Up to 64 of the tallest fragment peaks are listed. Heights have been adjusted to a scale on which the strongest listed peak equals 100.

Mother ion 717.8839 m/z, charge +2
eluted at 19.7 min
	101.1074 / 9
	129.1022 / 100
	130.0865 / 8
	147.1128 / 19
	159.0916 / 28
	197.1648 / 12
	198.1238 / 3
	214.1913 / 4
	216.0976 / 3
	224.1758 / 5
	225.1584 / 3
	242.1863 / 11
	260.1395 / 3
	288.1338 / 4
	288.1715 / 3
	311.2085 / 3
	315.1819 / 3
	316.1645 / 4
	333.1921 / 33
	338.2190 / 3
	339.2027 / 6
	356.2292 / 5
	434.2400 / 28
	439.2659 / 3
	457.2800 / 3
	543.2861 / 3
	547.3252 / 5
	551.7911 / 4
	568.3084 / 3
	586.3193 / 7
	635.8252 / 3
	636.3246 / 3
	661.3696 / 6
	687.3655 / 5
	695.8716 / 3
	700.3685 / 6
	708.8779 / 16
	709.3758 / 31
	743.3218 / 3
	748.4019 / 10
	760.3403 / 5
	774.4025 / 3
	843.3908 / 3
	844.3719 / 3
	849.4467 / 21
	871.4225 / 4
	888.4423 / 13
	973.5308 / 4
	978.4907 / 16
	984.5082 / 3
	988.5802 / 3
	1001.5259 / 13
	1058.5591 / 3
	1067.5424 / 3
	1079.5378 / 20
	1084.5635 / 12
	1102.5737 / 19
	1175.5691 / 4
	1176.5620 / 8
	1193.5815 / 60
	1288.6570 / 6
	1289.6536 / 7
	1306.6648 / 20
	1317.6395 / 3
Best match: KINTETSNITWK - confident
Chemical formula: C63H103N17O21; Precursor mass error: +1.3 ppm; Protein: YceI family protein (Celly_0543, F0RA49); Species: Cellulophaga lytica; Observed mass: 1433.753 Da; Stretches of unproven order: none
Assigned peaks:
	101.1074 / 9 = a1
	129.1022 / 100 = y1-H2O
	130.0865 / 8 = y1-NH3
	147.1128 / 19 = y1
	159.0916 / 28 = immonium W
	197.1648 / 12 = ?
	198.1238 / 3 = ?
	214.1913 / 4 = a2
	216.0976 / 3 = int NT
	224.1758 / 5 = b2-H2O
	225.1584 / 3 = b2-NH3
	242.1863 / 11 = b2
	260.1395 / 3 = int TW-CO
	288.1338 / 4 = int TW
	288.1715 / 3 = ?
	311.2085 / 3 = ?
	315.1819 / 3 = y2-H2O
	316.1645 / 4 = y2-NH3
	333.1921 / 33 = y2
	338.2190 / 3 = b3-H2O
	339.2027 / 6 = b3-NH3
	356.2292 / 5 = b3
	434.2400 / 28 = y3
	439.2659 / 3 = b4-H2O
	457.2800 / 3 = b4
	543.2861 / 3 = ?
	547.3252 / 5 = y4
	551.7911 / 4 = b10²⁺
	568.3084 / 3 = b5-H2O
	586.3193 / 7 = b5
	635.8252 / 3 = b11-H2O²⁺
	636.3246 / 3 = b11-H2O²⁺ M+1
	661.3696 / 6 = y5
	687.3655 / 5 = b6
	695.8716 / 3 = ?
	700.3685 / 6 = ?
	708.8779 / 16 = parent-H2O²⁺
	709.3758 / 31 = parent-NH3²⁺
	743.3218 / 3 = ?
	748.4019 / 10 = y6
	760.3403 / 5 = ?
	774.4025 / 3 = b7
	843.3908 / 3 = ?
	844.3719 / 3 = ?
	849.4467 / 21 = y7
	871.4225 / 4 = b8-NH3
	888.4423 / 13 = b8
	973.5308 / 4 = a9
	978.4907 / 16 = y8
	984.5082 / 3 = b9-NH3
	988.5802 / 3 = ?
	1001.5259 / 13 = b9
	1058.5591 / 3 = ?
	1067.5424 / 3 = ?
	1079.5378 / 20 = y9
	1084.5635 / 12 = b10-H2O
	1102.5737 / 19 = b10
	1175.5691 / 4 = y10-H2O
	1176.5620 / 8 = y10-NH3
	1193.5815 / 60 = y10
	1288.6570 / 6 = b11
	1289.6536 / 7 = b11 M+1
	1306.6648 / 20 = y11
	1317.6395 / 3 = ?

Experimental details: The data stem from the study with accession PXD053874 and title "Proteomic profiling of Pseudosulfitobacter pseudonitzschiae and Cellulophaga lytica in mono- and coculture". The study's record names Cellulophaga lytica and Pseudosulfitobacter pseudonitzschiae. Recorded for this sample: material: cells from agar colonies; medium: RMAR agar (1.2% agar). Proteolysis: trypsin. Fragmentation was carried out by HCD, with Orbitrap Exploris 480 as the instrument.